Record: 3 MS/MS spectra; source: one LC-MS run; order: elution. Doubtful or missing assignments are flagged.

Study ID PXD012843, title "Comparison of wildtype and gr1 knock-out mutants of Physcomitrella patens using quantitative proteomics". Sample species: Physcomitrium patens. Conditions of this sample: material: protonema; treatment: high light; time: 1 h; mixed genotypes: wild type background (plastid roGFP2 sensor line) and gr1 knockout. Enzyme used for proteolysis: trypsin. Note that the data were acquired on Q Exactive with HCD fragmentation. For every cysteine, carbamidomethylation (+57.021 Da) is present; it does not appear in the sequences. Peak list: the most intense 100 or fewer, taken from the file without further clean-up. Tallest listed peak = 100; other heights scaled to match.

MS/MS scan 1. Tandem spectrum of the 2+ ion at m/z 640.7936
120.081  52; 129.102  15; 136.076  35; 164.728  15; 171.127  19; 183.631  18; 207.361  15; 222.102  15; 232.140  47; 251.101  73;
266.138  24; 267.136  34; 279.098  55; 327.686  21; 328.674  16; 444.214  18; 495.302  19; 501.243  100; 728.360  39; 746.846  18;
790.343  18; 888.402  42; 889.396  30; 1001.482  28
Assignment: DYLCNLGPDGR picked at isotope +1
How sure: 99%
Explained peaks: y5 at 501.24, a2 at 251.10, b2 at 279.10, y2 at 232.14, y8 at 888.40, y7 at 728.36, Y immonium at 136.08, y9 at 1001.48, y4 at 444.21

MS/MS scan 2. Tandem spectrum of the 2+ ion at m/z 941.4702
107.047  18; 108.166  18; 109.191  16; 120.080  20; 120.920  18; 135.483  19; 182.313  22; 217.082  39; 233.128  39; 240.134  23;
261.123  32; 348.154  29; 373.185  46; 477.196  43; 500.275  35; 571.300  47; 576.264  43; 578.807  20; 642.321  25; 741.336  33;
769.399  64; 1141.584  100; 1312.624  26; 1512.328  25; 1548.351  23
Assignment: KEEIAPTPFQPYSEVF
How sure: 90%
Explained peaks: b10 at 1141.58, b7 at 769.40, b5 at 571.30, internal-PFQ at 373.19, y6 at 741.34, internal-PYS at 348.15, b2-H2O at 240.13, F immonium at 120.08

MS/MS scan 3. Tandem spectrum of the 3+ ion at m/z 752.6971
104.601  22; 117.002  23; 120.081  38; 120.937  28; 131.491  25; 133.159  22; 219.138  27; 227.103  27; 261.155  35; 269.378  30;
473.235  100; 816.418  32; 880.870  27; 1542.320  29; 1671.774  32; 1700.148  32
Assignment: WADIVNPGCVNVDPVFPN[Deamidated]NK
How sure: 55%
Explained peaks: y4 at 473.24, F immonium at 120.08, y2 at 261.16, y7 at 816.42, y15 at 1671.77